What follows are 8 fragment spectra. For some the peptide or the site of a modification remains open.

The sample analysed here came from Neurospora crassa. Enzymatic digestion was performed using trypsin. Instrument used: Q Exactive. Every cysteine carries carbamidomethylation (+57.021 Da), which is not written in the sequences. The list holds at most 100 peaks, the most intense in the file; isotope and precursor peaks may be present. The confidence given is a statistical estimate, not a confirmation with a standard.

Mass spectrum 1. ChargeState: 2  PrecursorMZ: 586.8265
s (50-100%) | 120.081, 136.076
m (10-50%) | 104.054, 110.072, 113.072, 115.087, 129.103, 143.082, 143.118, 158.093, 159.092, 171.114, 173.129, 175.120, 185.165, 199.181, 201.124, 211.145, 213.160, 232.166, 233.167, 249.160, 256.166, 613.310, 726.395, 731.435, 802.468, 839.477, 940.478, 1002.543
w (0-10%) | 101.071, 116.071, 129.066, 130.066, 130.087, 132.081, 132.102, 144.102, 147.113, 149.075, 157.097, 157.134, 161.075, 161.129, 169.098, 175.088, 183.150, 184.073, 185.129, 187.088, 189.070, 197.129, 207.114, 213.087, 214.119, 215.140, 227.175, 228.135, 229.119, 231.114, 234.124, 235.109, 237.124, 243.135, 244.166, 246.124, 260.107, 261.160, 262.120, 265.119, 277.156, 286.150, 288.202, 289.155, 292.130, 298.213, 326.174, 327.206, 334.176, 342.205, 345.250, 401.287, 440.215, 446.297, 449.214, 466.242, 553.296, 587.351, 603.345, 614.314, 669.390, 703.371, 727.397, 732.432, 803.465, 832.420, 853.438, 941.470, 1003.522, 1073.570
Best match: VAYLLFYQR [confident]
Peak assignments:
m/z 136.076: imm. Y
m/z 120.081: imm. F
m/z 175.120: y1
m/z 726.395: y5
m/z 613.310: y4
m/z 839.477: y6
m/z 143.118: a2
m/z 1002.543: y7
m/z 171.114: b2
m/z 158.093: y1-NH3
m/z 466.242: y3
m/z 727.397: y5 isotope
m/z 101.071: imm. Q
m/z 286.150: y2-NH3
m/z 334.176: b3
m/z 614.314: y4 isotope
m/z 449.214: y3-NH3
m/z 1073.570: y8

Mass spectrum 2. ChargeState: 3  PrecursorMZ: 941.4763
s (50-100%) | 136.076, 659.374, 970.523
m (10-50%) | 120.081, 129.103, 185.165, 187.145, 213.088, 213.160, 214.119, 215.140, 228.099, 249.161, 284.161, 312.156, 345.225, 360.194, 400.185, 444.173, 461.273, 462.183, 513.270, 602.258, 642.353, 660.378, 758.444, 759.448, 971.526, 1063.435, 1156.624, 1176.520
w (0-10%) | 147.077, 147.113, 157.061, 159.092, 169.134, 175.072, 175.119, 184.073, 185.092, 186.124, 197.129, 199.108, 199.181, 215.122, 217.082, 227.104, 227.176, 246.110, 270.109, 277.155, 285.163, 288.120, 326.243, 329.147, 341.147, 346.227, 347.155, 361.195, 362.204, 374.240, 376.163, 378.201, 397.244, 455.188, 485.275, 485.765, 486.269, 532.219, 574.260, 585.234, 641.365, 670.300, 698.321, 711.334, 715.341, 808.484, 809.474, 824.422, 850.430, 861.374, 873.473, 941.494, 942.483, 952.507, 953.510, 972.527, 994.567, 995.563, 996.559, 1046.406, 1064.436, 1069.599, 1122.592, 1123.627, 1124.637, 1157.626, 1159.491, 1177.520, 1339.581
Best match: SSATDPENNFIYLTISVPDVPTSNLK [confident]
Peak assignments:
m/z 970.523: y9
m/z 659.374: y6
m/z 136.076: imm. Y
m/z 971.526: y9 isotope
m/z 758.444: y7
m/z 213.088: internal DP
m/z 284.161: internal SVP
m/z 660.378: y6 isotope
m/z 120.081: imm. F
m/z 312.156: internal VPD
m/z 360.194: internal YLT-H2O
m/z 228.099: b3-H2O
m/z 187.145: internal LT-CO
m/z 1176.520: b11
m/z 513.270: internal PTSNL
m/z 1063.435: b10
m/z 444.173: b5-H2O
m/z 461.273: y4
m/z 1156.624: y11
m/z 249.161: internal IY-CO
m/z 215.140: internal LT
m/z 462.183: b5
m/z 129.103: y1-H2O
m/z 602.258: internal PENNF
m/z 759.448: y7 isotope
m/z 642.353: y6-NH3
m/z 400.185: internal PTSN
m/z 972.527: y9 2nd isotope
m/z 157.061: b2-H2O
m/z 1159.491: b11-NH3
m/z 147.113: y1
m/z 270.109: internal ATD-H2O
m/z 329.147: b4-H2O
m/z 277.155: internal IY
m/z 169.134: internal VP-CO
m/z 455.188: internal PENN
m/z 185.092: internal DP-CO
m/z 715.341: internal PENNFI
m/z 485.765: y9 2+
m/z 1339.581: b12
m/z 1177.520: b11 isotope
m/z 1064.436: b10 isotope
m/z 246.110: b3
m/z 347.155: b4
m/z 341.147: internal PEN
m/z 1069.599: y10
m/z 376.163: internal NNF
m/z 641.365: y6-H2O
m/z 197.129: internal VP
m/z 1157.626: y11 isotope
m/z 227.104: internal PE
m/z 175.072: b2
m/z 1046.406: b10-NH3
m/z 873.473: y8
m/z 288.120: internal ATD
m/z 952.507: y9-H2O
m/z 199.108: internal PT
m/z 374.240: y3
m/z 378.201: internal YLT
m/z 486.269: y9 2+ isotope
m/z 397.244: internal ISVP
m/z 285.163: internal SVP isotope
m/z 361.195: internal YLT-H2O isotope
m/z 217.082: internal TD
m/z 147.077: a2

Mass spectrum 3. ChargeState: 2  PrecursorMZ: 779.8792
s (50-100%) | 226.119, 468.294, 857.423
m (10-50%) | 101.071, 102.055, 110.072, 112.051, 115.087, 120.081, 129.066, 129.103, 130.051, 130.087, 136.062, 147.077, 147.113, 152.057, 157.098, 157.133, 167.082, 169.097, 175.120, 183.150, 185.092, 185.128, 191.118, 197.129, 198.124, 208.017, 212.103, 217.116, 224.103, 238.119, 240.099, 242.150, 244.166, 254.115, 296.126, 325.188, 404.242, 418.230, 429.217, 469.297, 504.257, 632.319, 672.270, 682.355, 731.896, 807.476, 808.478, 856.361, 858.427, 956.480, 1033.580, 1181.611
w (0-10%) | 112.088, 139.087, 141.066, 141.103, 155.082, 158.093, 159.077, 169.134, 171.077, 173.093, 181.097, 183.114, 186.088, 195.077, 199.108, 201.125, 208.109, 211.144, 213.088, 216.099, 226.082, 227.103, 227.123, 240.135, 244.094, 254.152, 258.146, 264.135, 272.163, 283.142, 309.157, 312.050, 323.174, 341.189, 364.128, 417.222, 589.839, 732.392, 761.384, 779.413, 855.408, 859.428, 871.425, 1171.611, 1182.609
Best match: LASSS[Phospho]PEPLEPPVR [possible]; LASS[Phospho]SPEPLEPPVR [unlikely]
Localization is not certain.
Peak assignments (best match):
m/z 468.294: y4
m/z 175.120: y1
m/z 807.476: y7
m/z 185.128: b2
m/z 1033.580: y9
m/z 244.166: a3
m/z 469.297: y4 isotope
m/z 157.133: a2
m/z 808.478: y7 isotope
m/z 404.242: y7 2+
m/z 102.055: imm. E
m/z 341.189: b4-H2O
m/z 158.093: y1-NH3
m/z 112.088: imm. R-NH3
m/z 254.152: b3-H2O
m/z 272.163: b3

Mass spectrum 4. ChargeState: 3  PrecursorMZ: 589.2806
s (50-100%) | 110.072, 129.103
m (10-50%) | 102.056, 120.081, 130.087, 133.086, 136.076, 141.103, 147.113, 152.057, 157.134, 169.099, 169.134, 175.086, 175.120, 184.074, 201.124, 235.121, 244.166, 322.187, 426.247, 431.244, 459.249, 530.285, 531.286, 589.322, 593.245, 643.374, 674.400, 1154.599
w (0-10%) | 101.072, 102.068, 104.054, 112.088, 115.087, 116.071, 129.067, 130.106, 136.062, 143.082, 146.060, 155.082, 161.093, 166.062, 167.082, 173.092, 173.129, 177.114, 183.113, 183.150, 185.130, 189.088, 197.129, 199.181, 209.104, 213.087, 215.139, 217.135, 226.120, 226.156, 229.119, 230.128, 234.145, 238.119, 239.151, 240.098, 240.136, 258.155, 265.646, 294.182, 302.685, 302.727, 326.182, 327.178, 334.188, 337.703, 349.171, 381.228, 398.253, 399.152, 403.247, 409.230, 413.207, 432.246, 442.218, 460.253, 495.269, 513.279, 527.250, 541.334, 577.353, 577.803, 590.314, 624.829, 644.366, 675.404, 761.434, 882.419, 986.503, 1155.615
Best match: TSS[Phospho]QKPADDLLAHFR [probable]; TS[Phospho]SQKPADDLLAHFR [unlikely]
Localization is not certain.
Peak assignments (best match):
m/z 110.072: imm. H
m/z 530.285: y4
m/z 120.081: imm. F
m/z 175.120: y1
m/z 643.374: y5
m/z 322.187: y2
m/z 459.249: y3
m/z 531.286: y4 isotope
m/z 1154.599: y10
m/z 230.128: y3 2+
m/z 265.646: y4 2+
m/z 161.093: a2
m/z 577.803: y10 2+
m/z 399.152: internal PADD
m/z 112.088: imm. R-NH3
m/z 189.088: b2
m/z 101.072: imm. Q
m/z 460.253: y3 isotope
m/z 442.218: y3-NH3
m/z 986.503: y8

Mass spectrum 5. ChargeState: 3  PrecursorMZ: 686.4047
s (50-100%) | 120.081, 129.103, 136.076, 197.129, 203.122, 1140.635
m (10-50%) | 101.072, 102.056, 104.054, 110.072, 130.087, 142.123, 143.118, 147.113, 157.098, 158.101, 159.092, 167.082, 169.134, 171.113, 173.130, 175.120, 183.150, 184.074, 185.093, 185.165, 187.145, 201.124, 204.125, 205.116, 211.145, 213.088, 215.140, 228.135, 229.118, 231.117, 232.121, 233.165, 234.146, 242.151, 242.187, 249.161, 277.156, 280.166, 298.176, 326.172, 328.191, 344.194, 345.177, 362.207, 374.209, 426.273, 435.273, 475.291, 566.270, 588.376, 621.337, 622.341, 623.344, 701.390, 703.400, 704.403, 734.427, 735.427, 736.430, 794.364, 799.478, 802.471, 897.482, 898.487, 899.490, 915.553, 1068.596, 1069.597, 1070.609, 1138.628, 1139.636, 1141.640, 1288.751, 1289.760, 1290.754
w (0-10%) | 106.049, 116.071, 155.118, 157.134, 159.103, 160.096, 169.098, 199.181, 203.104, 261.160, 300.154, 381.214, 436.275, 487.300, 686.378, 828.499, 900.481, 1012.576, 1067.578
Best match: ITEPSLKPLYLVDLLQSK [confident]
Peak assignments:
m/z 197.129: b2-H2O
m/z 129.103: y1-H2O
m/z 136.076: imm. Y
m/z 1288.751: y11
m/z 703.400: y6
m/z 187.145: a2
m/z 280.166: internal PSL-H2O
m/z 215.140: b2
m/z 735.427: b13 2+
m/z 588.376: y5
m/z 234.146: y2
m/z 802.471: y7
m/z 147.113: y1
m/z 326.172: b3-H2O
m/z 345.177: y3-NH3
m/z 1289.760: y11 isotope
m/z 298.176: internal PSL
m/z 102.056: imm. E
m/z 475.291: y4
m/z 362.207: y3
m/z 426.273: internal PSLK
m/z 374.209: internal PLY
m/z 915.553: y8
m/z 101.072: imm. Q
m/z 701.390: internal PLYLVD
m/z 344.194: y3-H2O
m/z 328.191: internal LVD
m/z 704.403: y6 isotope
m/z 1290.754: y11 2nd isotope
m/z 130.087: y1-NH3

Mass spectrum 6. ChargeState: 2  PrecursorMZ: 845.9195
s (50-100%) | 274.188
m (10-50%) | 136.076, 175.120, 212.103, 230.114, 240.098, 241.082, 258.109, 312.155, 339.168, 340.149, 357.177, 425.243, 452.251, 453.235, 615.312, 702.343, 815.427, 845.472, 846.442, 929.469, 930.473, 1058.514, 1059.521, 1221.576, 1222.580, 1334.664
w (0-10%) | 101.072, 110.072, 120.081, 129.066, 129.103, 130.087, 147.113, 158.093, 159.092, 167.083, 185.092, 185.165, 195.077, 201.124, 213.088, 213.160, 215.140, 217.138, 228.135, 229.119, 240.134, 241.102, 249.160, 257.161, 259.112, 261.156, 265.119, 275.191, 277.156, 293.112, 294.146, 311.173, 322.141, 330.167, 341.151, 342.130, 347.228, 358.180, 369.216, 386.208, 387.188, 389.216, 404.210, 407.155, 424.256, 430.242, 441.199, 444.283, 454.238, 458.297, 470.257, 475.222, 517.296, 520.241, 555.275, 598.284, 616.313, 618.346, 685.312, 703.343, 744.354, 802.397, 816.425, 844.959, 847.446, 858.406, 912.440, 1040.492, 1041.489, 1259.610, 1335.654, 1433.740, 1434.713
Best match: QEVIYENLSPEDVR [confident]
Peak assignments:
m/z 274.188: y2
m/z 258.109: b2
m/z 357.177: b3
m/z 1221.576: y10
m/z 615.312: y5
m/z 339.168: b3-H2O
m/z 702.343: y6
m/z 240.098: b2-H2O
m/z 929.469: y8
m/z 175.120: y1
m/z 1058.514: y9
m/z 340.149: b3-NH3
m/z 1222.580: y10 isotope
m/z 230.114: a2
m/z 1334.664: y11
m/z 241.082: b2-NH3
m/z 453.235: b4-NH3
m/z 136.076: imm. Y
m/z 452.251: b4-H2O
m/z 1059.521: y9 isotope
m/z 815.427: y7
m/z 930.473: y8 isotope
m/z 101.072: a1
m/z 703.343: y6 isotope
m/z 1433.740: y12
m/z 275.191: y2 isotope
m/z 598.284: y5-NH3
m/z 616.313: y5 isotope
m/z 293.112: internal YE
m/z 358.180: b3 isotope
m/z 229.119: internal EV
m/z 389.216: y3
m/z 342.130: internal PED
m/z 912.440: y8-NH3
m/z 1040.492: y9-H2O
m/z 185.165: internal VI-CO
m/z 441.199: internal PEDV
m/z 470.257: b4
m/z 257.161: y2-NH3
m/z 816.425: y7 isotope
m/z 1041.489: y9-H2O isotope
m/z 858.406: b7-H2O
m/z 228.135: internal NL
m/z 520.241: internal IYEN
m/z 249.160: internal IY-CO
m/z 201.124: internal LS
m/z 454.238: b4-NH3 isotope
m/z 259.112: b2 isotope
m/z 407.155: internal YEN
m/z 685.312: y6-NH3
m/z 341.151: b3-NH3 isotope
m/z 744.354: b6-H2O
m/z 213.160: internal VI
m/z 185.092: internal SP
m/z 277.156: internal IY
m/z 167.083: internal SP-H2O
m/z 241.102: b2-H2O isotope
m/z 158.093: y1-NH3
m/z 265.119: internal YE-CO

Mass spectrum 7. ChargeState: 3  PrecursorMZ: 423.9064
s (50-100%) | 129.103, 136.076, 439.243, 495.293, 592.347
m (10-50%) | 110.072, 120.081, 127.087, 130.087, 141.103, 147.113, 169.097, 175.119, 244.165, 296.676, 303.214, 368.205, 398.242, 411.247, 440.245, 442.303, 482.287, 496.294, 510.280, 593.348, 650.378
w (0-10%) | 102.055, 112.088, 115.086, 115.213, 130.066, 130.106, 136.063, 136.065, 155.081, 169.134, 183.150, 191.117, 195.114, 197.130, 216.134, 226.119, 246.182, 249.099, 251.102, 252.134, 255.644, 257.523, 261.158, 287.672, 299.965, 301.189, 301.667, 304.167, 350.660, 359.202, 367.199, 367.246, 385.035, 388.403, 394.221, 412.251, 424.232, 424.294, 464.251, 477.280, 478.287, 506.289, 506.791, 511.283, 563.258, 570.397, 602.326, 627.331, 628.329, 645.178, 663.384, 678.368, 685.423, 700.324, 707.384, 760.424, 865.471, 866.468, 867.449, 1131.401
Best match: RPNAAPAPPPGPK [confident]
Peak assignments:
m/z 129.103: y1-H2O
m/z 592.347: y6
m/z 439.243: b4
m/z 495.293: y5
m/z 510.280: b5
m/z 411.247: a4
m/z 482.287: a5
m/z 130.087: y1-NH3
m/z 398.242: y4
m/z 147.113: y1
m/z 368.205: b3
m/z 650.378: a7
m/z 440.245: b4 isotope
m/z 169.097: internal AP
m/z 593.348: y6 isotope
m/z 141.103: internal AP-CO
m/z 127.087: internal PG-CO
m/z 296.676: y6 2+
m/z 496.294: y5 isotope
m/z 244.165: y2
m/z 301.189: y3
m/z 195.114: internal PP
m/z 511.283: b5 isotope
m/z 412.251: a4 isotope
m/z 112.088: imm. R-NH3
m/z 678.368: b7
m/z 663.384: y7
m/z 130.106: y1-H2O isotope
m/z 252.134: internal PPG
m/z 155.081: internal PG
m/z 304.167: b6 2+
m/z 255.644: b5 2+

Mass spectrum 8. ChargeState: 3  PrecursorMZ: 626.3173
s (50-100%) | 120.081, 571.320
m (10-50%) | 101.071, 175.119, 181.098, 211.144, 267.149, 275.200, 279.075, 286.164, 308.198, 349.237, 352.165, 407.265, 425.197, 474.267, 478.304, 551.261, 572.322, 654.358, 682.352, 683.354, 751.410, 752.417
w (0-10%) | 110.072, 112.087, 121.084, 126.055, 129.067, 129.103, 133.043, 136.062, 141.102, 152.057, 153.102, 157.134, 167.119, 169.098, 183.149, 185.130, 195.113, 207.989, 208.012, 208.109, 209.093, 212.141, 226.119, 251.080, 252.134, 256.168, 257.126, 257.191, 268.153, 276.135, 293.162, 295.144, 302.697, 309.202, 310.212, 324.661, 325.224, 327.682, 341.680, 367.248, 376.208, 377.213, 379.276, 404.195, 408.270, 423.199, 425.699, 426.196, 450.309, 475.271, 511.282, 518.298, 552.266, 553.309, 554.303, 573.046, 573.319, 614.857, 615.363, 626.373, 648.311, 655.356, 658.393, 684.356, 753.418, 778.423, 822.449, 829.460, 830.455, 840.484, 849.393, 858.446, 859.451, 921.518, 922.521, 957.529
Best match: FFGAQPPLVAPT[Phospho]PPTTR [confident]
Peak assignments:
m/z 571.320: y5
m/z 120.081: imm. F
m/z 751.410: y7-H3PO4
m/z 572.322: y5 isotope
m/z 407.265: internal PPLV
m/z 267.149: a2
m/z 474.267: y4
m/z 308.198: internal PPL
m/z 425.197: y7 2+
m/z 551.261: b5
m/z 752.417: y7-H3PO4 isotope
m/z 286.164: y5 2+
m/z 654.358: y6-H3PO4
m/z 279.075: internal PT[Phospho]
m/z 478.304: internal PPLVA
m/z 175.119: y1
m/z 352.165: b3
m/z 101.071: imm. Q
m/z 211.144: internal PL
m/z 183.149: internal PL-CO
m/z 295.144: b2
m/z 327.682: y6-H3PO4 2+
m/z 858.446: b8
m/z 648.311: b6
m/z 614.857: y12-H3PO4 2+
m/z 408.270: internal PPLV isotope
m/z 425.699: y7 2+ isotope
m/z 822.449: y8-H3PO4
m/z 404.195: internal FGAQ
m/z 615.363: y12-H3PO4 2+ isotope
m/z 921.518: y9-H3PO4
m/z 169.098: internal AP
m/z 129.067: internal GA
m/z 655.356: y6-H3PO4 isotope
m/z 310.212: internal PLV
m/z 309.202: internal PPL isotope
m/z 257.126: internal GAQ
m/z 195.113: internal PP
m/z 475.271: y4 isotope
m/z 552.266: b5 isotope
m/z 753.418: y7-H3PO4 2nd isotope
m/z 849.393: y7
m/z 376.208: y7-H3PO4 2+
m/z 276.135: internal FGA
m/z 268.153: a2 isotope
m/z 121.084: imm. F isotope
m/z 922.521: y9-H3PO4 isotope
m/z 553.309: y5-H2O
m/z 859.451: b8 isotope
m/z 423.199: b4
m/z 251.080: internal PT[Phospho]-CO
m/z 830.455: a8
m/z 141.102: internal AP-CO
m/z 167.119: internal PP-CO
m/z 226.119: internal QP
m/z 957.529: b9
m/z 112.087: imm. R-NH3